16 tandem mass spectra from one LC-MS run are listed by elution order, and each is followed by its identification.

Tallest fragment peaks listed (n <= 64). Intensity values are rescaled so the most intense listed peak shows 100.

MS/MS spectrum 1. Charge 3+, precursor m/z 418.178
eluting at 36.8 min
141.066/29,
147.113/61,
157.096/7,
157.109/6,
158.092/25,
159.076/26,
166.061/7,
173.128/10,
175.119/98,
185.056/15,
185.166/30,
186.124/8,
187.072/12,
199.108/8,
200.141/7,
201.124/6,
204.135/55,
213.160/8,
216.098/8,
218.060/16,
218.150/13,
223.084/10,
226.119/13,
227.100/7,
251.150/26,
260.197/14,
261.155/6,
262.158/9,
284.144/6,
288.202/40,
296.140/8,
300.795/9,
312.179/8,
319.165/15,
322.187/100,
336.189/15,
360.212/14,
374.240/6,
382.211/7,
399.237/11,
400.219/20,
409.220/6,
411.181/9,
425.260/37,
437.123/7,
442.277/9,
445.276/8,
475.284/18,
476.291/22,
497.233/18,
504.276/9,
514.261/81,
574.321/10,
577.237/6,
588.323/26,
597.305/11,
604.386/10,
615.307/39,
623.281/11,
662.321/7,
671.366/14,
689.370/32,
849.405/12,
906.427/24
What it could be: {"ADC[Carbamidomethyl]GC[Carbamidomethyl]TYHLR": "near certain"}
Elemental formula: C50H77N17O17S2
Organism: Rattus norvegicus
Matched peaks:
y1: 175.12
y2: 288.20
y3: 425.26
y4: 588.32
y5: 689.37
y6: 849.41
y7: 906.43
b2: 187.07
y1-18: 157.11
y1-17: 158.09
y5-18: 671.37
y5-18^2+: 336.19
a2: 159.08

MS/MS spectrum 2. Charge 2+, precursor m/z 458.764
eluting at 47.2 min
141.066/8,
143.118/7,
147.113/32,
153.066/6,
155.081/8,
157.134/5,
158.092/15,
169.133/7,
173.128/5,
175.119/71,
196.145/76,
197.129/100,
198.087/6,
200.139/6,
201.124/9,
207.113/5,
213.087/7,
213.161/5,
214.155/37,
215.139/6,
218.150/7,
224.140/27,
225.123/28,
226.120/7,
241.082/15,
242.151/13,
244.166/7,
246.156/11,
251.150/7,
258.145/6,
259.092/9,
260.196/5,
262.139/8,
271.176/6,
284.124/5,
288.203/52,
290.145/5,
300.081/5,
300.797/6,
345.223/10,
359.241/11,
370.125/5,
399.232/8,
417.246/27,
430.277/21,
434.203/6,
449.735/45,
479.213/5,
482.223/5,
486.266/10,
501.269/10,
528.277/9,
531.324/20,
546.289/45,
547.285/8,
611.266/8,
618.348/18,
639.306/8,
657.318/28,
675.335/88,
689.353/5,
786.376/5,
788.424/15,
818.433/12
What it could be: {"QLGSTALAR": "near certain"}
Elemental formula: C38H69N13O13
Matched peaks:
y1: 175.12
y2: 246.16
y3: 359.24
y4: 430.28
y5: 531.32
b2: 242.15
y1-17: 158.09
b2-18: 224.14
b2-17: 225.12
a2: 214.16
a3: 271.18
LGS internal: 258.15

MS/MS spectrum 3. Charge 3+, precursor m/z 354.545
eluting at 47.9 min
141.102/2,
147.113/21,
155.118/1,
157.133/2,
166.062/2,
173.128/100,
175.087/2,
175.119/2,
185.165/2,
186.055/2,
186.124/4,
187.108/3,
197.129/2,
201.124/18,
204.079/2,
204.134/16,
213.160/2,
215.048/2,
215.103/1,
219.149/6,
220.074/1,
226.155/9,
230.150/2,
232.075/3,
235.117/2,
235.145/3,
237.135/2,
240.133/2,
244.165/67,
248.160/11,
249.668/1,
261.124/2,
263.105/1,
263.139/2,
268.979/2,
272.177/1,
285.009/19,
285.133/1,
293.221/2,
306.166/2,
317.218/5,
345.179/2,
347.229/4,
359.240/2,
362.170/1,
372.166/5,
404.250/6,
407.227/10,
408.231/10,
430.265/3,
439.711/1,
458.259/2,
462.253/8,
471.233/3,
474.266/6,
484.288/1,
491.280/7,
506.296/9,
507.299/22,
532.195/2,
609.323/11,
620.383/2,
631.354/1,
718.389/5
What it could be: {"IKESLSSIGK": "very likely"}
Elemental formula: C46H84N12O16
Organism: Rattus norvegicus
Matched peaks:
y1: 147.11
y2: 204.13
y3: 317.22
y4: 404.25
y5: 491.28
b4: 458.26
y2-18: 186.12
y2-17: 187.11
a4: 430.27

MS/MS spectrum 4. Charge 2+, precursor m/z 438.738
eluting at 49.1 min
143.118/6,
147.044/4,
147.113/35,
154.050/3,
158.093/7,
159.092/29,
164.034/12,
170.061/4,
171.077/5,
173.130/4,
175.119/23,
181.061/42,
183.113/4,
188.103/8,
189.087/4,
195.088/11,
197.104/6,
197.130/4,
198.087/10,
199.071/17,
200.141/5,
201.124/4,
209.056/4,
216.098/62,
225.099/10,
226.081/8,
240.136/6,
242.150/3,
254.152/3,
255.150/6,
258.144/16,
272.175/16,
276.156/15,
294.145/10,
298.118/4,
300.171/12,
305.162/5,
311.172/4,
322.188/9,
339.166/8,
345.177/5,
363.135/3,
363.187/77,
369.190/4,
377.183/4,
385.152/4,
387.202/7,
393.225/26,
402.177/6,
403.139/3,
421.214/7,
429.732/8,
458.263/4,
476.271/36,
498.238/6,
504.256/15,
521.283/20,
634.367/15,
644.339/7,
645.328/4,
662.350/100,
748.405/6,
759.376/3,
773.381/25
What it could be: {"QNLQAFR": "near certain"}
Elemental formula: C38H61N13O11
Matched peaks:
y1: 175.12
y2: 322.19
y3: 393.23
y4: 521.28
y5: 634.37
y6: 748.41
y1-17: 158.09
y2-17: 305.16
y4-17: 504.26
b2-18: 225.10
b2-17: 226.08
b3-17: 339.17
p-18^2+: 429.73
Likely co-fragmented peptide: SQWLSEK/2 at m/z 439.22, with y1 147.11, b2 216.10, y2 276.16, y3 363.19, b3 402.18, y4 476.27, y5 662.35

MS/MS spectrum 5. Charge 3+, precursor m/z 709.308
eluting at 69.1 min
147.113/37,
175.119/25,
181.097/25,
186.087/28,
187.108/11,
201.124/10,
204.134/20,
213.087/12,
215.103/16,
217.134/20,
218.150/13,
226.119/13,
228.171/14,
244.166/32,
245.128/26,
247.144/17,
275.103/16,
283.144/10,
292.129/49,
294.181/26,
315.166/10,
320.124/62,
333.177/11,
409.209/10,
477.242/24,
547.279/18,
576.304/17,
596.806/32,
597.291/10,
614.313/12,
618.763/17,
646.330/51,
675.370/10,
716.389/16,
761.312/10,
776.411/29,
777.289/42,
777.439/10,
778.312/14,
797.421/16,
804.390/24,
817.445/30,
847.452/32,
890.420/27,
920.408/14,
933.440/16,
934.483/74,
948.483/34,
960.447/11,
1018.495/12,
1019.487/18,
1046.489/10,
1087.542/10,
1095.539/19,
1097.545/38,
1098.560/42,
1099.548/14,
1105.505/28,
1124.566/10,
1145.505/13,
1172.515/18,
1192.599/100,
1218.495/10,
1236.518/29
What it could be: {"M[Oxidation]EKDEQIPDGM[Oxidation]C[Carbamidomethyl]IDVEGK": "very likely"}
Elemental formula: C85H140N22O35S3
Organism: Rattus norvegicus
Matched peaks:
y1: 147.11
y2: 204.13
y3: 333.18
y5: 547.28
y11: 1236.52
y11^2+: 618.76
y2-17: 187.11
y3-18: 315.17
y9-64: 960.45
y11-18: 1218.50
b2-64: 213.09
Likely co-fragmented peptide: DGFYSATQETVAK/2 at m/z 708.84, with y2 218.15, b3 320.12, y6 675.37, y7 776.41, y8 847.45, y9 934.48, y10 1097.55

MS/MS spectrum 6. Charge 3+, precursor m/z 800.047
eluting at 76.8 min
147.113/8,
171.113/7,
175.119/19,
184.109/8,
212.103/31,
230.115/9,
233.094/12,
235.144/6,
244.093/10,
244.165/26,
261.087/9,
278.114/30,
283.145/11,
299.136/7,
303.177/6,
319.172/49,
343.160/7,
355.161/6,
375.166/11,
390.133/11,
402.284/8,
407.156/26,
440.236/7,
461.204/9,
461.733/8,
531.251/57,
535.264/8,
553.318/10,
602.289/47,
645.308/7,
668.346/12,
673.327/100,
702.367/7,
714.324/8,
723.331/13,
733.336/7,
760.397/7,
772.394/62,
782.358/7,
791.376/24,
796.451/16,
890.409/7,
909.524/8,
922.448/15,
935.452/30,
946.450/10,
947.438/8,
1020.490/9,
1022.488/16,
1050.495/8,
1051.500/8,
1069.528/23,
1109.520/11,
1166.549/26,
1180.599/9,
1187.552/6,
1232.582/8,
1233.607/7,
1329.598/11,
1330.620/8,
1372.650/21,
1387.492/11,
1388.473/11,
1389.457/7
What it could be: {"KAHHDLGYFYGSSYVAAPDGSR": "near certain"}
Elemental formula: C108H152N30O33
Organism: Rattus norvegicus
Matched peaks:
y1: 175.12
y3: 319.17
y5: 531.25
y6: 602.29
y7: 673.33
y8: 772.39
y9: 935.45
y10: 1022.49
y11: 1109.52
y12: 1166.55
y13: 1329.60
b6: 702.37
b8: 922.45
b8^2+: 461.73
b9: 1069.53
b9^2+: 535.26
b10: 1232.58
b11^2+: 645.31
b9-18: 1051.50
b13-18^2+: 723.33
b16-17^2+: 890.41
LG internal: 171.11
AAPD internal: 355.16

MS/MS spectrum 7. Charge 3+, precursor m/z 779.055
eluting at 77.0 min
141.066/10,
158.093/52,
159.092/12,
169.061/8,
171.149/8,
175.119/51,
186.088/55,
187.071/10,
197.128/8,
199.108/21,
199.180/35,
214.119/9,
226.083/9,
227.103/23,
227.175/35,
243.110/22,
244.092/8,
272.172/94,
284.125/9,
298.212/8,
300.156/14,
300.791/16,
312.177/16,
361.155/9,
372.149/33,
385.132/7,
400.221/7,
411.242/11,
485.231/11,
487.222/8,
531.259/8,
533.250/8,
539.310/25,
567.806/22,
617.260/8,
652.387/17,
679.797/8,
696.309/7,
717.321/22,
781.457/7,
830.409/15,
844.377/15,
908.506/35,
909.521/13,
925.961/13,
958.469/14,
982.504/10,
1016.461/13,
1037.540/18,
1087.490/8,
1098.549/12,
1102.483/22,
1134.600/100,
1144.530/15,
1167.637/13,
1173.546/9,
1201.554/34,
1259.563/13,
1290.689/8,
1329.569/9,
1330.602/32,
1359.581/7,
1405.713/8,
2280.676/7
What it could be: {"NAGEIGEMKDGVPEGAQLQVHR": "near certain"}
Elemental formula: C97H159N31O34S
Organism: Rattus norvegicus
Matched peaks:
y1: 175.12
y2: 312.18
y3: 411.24
y4: 539.31
y5: 652.39
y8: 908.51
y9: 1037.54
y10: 1134.60
y10^2+: 567.81
y12: 1290.69
y13: 1405.71
y17^2+: 925.96
y18^2+: 982.50
b2: 186.09
b3: 243.11
b4: 372.15
b5: 485.23
b11: 1102.48
b12: 1201.55
b2-17: 169.06
b3-17: 226.08
a2: 158.09
GE internal: 187.07
VP internal: 197.13
PE-28 internal: 199.11
PE internal: 227.10
PEG internal: 284.13
GEI internal: 300.16
KDGV internal: 400.22

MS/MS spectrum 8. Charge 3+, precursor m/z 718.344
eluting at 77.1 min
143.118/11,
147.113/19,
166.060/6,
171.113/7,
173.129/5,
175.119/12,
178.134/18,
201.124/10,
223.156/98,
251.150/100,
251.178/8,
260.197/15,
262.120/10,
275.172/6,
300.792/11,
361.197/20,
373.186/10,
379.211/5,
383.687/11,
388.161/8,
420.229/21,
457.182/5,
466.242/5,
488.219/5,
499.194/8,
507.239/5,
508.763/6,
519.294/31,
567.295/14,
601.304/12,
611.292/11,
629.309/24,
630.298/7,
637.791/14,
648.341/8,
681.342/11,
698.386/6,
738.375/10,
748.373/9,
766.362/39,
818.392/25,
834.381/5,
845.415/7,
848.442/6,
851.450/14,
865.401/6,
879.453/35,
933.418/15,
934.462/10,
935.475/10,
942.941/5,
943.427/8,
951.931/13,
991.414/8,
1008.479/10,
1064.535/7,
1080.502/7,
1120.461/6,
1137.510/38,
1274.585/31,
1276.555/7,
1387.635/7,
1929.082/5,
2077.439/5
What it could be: {"HLQSYHIHGFDHNFC[Carbamidomethyl]LK": "near certain"}
Elemental formula: C98H137N29O25S
Organism: Rattus norvegicus
Matched peaks:
y1: 147.11
y2: 260.20
y3: 420.23
y4: 567.30
y5: 681.34
y6: 818.39
y7: 933.42
y8: 1080.50
y9: 1137.51
y10: 1274.59
y10^2+: 637.79
y11: 1387.64
y15^2+: 951.93
y16^2+: 1008.48
b2: 251.15
b3: 379.21
b4: 466.24
b5: 629.31
b6: 766.36
b6^2+: 383.69
b7: 879.45
b8^2+: 508.76
y15-18^2+: 942.94
y15-17^2+: 943.43
b3-18: 361.20
b5-18: 611.29
a2: 223.16
a7: 851.45
NF internal: 262.12
SYH internal: 388.16
HGFD internal: 457.18

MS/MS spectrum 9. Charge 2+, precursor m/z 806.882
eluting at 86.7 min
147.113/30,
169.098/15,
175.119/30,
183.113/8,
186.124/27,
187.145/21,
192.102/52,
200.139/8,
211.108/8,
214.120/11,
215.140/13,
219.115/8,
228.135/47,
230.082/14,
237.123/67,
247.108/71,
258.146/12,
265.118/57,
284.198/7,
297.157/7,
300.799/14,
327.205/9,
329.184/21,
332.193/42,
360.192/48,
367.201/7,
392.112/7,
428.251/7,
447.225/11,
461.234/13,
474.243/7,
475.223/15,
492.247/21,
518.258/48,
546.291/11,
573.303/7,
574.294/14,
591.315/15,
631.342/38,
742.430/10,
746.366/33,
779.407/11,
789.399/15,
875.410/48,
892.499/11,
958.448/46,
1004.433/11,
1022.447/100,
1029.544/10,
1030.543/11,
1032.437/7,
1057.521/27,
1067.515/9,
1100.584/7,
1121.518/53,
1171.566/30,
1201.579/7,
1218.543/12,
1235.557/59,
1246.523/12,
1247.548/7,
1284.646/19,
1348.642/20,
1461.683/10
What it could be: {"YTLNVM[Oxidation]EDLGEGQK": "near certain"}
Elemental formula: C68H109N17O26S
Organism: Rattus norvegicus
Matched peaks:
y1: 147.11
y3: 332.19
y4: 461.23
y5: 518.26
y6: 631.34
y7: 746.37
y8: 875.41
y9: 1022.45
y10: 1121.52
y11: 1235.56
y12: 1348.64
b2: 265.12
b4: 492.25
b5: 591.32
y2-17: 258.15
y9-64: 958.45
y9-18: 1004.43
y10-64: 1057.52
y11-64: 1171.57
y11-17: 1218.54
y12-64: 1284.65
b2-18: 247.11
b3-18: 360.19
b4-17: 475.22
b5-18: 573.30
a2: 237.12
NV-28 internal: 186.12
TL-28 internal: 187.15
LN-28 internal: 200.14
NV internal: 214.12
TL internal: 215.14
LN internal: 228.14
LNV internal: 327.21
TLN internal: 329.18
M[Oxidation]ED internal: 392.11
TLNV internal: 428.25

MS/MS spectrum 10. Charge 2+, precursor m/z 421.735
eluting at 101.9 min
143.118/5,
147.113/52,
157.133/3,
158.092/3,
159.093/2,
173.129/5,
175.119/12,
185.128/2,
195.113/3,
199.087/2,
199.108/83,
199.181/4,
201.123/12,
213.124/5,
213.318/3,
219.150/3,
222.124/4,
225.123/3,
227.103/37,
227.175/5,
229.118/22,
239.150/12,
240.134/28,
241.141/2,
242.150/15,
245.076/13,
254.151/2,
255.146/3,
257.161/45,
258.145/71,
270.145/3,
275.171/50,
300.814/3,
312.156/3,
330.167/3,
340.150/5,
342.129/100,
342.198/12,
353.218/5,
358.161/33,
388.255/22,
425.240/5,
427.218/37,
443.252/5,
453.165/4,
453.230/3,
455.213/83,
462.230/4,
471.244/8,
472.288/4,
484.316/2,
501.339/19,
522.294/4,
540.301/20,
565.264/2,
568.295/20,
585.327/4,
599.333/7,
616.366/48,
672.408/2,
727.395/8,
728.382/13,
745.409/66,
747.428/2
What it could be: {"[Gln->pyro-Glu]-QTELLQK": "very likely"}
Elemental formula: C37H63N9O13
Organism: Rattus norvegicus
Matched peaks:
y1: 147.11
y2: 275.17
y3: 388.26
y4: 501.34
b3: 342.13
b4: 455.21
b5: 568.30
y2-18: 257.16
y2-17: 258.15
y4-17: 484.32
a4: 427.22
a5: 540.30

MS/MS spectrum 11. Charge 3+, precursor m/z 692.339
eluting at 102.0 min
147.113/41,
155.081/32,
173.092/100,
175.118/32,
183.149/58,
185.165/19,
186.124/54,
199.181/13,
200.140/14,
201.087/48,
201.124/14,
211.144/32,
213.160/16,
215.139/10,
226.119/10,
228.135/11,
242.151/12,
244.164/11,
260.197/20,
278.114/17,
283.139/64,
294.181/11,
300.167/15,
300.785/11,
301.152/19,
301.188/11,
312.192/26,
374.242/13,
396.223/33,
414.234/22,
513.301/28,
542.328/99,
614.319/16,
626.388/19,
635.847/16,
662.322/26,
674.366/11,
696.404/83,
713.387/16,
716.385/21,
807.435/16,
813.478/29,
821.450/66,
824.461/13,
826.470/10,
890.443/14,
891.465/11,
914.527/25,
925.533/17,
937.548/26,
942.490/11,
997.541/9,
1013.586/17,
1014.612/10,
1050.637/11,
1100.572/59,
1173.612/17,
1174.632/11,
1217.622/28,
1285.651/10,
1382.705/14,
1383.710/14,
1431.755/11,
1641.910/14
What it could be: {"FC[Carbamidomethyl]TDNQC[Carbamidomethyl]VILQPQGLGPK": "very likely"}
Elemental formula: C89H143N25O28S2
Organism: Rattus norvegicus
Matched peaks:
y1: 147.11
y2: 244.16
y3: 301.19
y7: 696.40
y8: 824.46
y9: 937.55
y10: 1050.64
y8-17: 807.44

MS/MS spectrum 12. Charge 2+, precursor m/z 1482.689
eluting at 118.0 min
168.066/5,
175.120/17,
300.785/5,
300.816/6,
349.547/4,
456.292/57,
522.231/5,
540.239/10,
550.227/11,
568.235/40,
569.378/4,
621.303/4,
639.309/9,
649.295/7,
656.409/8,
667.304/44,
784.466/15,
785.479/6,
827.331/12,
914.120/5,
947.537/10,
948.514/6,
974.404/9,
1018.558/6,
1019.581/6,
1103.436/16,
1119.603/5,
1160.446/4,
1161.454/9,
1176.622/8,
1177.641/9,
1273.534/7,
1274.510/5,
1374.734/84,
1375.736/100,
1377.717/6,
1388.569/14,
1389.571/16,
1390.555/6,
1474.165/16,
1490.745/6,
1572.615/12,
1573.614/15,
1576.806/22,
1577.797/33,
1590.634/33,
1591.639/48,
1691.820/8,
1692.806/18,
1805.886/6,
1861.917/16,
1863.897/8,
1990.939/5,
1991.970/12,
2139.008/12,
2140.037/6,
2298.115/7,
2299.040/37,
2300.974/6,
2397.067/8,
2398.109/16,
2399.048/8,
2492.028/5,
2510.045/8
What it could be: {"ETEAHVC[Carbamidomethyl]FEGLDSDPTGTAYGASIPLAR": "near certain"}
Elemental formula: C127H194N34O46S
Organism: Rattus norvegicus
Matched peaks:
y1: 175.12
y4: 456.29
y5: 569.38
y6: 656.41
y8: 784.47
y9: 947.54
y10: 1018.56
y11: 1119.60
y12: 1176.62
y14: 1374.73
y16: 1576.81
y17: 1691.82
y19: 1861.92
y20: 1990.94
y22: 2298.12
b5: 568.24
b6: 667.30
b7: 827.33
b8: 974.40
b9: 1103.44
b10: 1160.45
b11: 1273.53
b12: 1388.57
b14: 1590.63
b5-18: 550.23
b6-18: 649.30
b14-18: 1572.62
a5: 540.24
a6: 639.31
p-17^2+: 1474.17
y14 iso1: 1375.74
b12 iso1: 1389.57
b14-18 iso1: 1573.61
y16 iso1: 1577.80
b14 iso1: 1591.64

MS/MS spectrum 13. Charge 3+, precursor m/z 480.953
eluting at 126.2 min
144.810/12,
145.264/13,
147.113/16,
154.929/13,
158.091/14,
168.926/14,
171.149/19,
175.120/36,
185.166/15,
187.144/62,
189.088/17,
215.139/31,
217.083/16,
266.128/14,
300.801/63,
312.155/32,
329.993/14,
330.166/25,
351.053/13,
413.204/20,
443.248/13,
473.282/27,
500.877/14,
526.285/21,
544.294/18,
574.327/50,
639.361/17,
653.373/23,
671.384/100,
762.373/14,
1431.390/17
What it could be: {"TLDTLLLPTANIR": "near certain"}
Elemental formula: C64H113N17O20
Matched peaks:
y1: 175.12
y4: 473.28
y5: 574.33
y6: 671.38
b2: 215.14
b3: 330.17
b5: 544.29
y1-17: 158.09
y6-18: 653.37
b3-18: 312.16
b4-18: 413.20
b5-18: 526.29
b6-18: 639.36
a2: 187.14
DT-28 internal: 189.09
DT internal: 217.08
LDTL internal: 443.25

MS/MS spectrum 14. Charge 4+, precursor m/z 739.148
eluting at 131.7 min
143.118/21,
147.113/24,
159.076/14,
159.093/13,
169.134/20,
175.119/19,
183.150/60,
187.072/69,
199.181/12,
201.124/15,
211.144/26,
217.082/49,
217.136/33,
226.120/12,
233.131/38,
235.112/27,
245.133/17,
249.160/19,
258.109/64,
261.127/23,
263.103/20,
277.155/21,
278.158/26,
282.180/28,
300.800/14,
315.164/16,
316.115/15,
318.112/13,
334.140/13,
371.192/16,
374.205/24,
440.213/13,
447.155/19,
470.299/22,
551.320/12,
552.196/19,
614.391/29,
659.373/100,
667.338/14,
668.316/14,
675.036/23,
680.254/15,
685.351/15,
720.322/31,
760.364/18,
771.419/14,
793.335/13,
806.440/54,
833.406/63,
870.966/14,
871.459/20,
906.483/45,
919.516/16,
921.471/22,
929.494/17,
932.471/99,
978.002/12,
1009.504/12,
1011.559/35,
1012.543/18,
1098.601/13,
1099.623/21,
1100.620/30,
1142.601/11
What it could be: {"DFAEKELVPIAAQLDKEHLFPTSQVK": "very likely"}
Elemental formula: C135H213N33O41
Organism: Rattus norvegicus
Matched peaks:
y1: 147.11
y6: 659.37
y7: 806.44
y8: 919.52
y13^2+: 771.42
y15^2+: 870.97
y16^2+: 906.48
y18^2+: 1011.56
b2: 263.10
b3: 334.14
b6: 720.32
b7: 833.41
b8: 932.47
b10: 1142.60
b18-17^2+: 1009.50
a2: 235.11
PIA internal: 282.18
SQV internal: 315.16
KELV internal: 470.30

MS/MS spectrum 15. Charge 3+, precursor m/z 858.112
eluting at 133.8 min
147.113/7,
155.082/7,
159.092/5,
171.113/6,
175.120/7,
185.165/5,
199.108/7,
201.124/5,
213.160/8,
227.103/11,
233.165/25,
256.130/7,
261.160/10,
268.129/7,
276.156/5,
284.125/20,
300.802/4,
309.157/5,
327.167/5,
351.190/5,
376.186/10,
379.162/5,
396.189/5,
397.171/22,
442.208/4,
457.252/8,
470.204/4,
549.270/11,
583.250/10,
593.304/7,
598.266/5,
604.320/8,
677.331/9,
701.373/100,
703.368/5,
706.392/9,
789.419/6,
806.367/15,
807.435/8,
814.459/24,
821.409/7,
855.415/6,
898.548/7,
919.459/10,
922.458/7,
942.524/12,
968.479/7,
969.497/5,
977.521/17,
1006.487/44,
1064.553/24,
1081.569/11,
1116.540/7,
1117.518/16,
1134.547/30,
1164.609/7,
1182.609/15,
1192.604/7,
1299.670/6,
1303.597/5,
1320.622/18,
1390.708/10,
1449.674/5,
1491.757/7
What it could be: {"FLDPTGSHLITPTQSYLPFGAGPR": "near certain"}
Elemental formula: C119H178N30O34
Organism: Rattus norvegicus
Matched peaks:
y1: 175.12
y5: 457.25
y6: 604.32
y7: 701.37
y7^2+: 351.19
y8: 814.46
y9: 977.52
y10: 1064.55
y11: 1192.60
y13: 1390.71
y14: 1491.76
b2: 261.16
b3: 376.19
b9: 968.48
b10: 1081.57
b11: 1182.61
b11-18: 1164.61
a2: 233.17
GP internal: 155.08
PT-28 internal: 171.11
PT internal: 199.11
PTG internal: 256.13
PTQ-18 internal: 309.16
PTQ internal: 327.17
QSY internal: 379.16
PTGSHL internal: 593.30

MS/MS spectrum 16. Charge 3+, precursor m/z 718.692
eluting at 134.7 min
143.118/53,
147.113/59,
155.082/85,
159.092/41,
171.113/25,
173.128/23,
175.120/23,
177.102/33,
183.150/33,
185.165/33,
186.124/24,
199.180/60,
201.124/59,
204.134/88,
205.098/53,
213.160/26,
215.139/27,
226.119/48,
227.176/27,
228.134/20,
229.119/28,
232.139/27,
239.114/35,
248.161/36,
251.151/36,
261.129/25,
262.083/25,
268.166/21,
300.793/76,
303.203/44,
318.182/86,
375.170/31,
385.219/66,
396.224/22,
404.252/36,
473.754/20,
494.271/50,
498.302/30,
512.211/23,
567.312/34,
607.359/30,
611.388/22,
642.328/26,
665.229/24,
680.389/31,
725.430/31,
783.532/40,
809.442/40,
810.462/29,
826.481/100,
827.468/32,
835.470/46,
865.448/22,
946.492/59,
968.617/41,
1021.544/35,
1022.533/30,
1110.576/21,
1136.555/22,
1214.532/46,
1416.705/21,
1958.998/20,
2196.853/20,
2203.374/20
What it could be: {"FGIIC[Carbamidomethyl]M[Oxidation]EDLIHEIYTVGK": "near certain"}
Elemental formula: C97H152N22O29S2
Matched peaks:
y1: 147.11
y2: 204.13
y3: 303.20
y4: 404.25
y5: 567.31
y6: 680.39
y7: 809.44
y8: 946.49
y8^2+: 473.75
b2: 205.10
b3: 318.18
y2-18: 186.12
y7-18^2+: 396.22
a2: 177.10

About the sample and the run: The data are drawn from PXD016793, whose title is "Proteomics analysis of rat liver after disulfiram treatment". Sample from Rattus norvegicus. The sample: strain: Sprague-Dawley; material: liver; treatment: disulfiram; dose: 100 mg/kg body weight; medium: standard diet; time: 12 weeks. The protease used was trypsin. MS2 spectra: HCD, acquired on Q Exactive.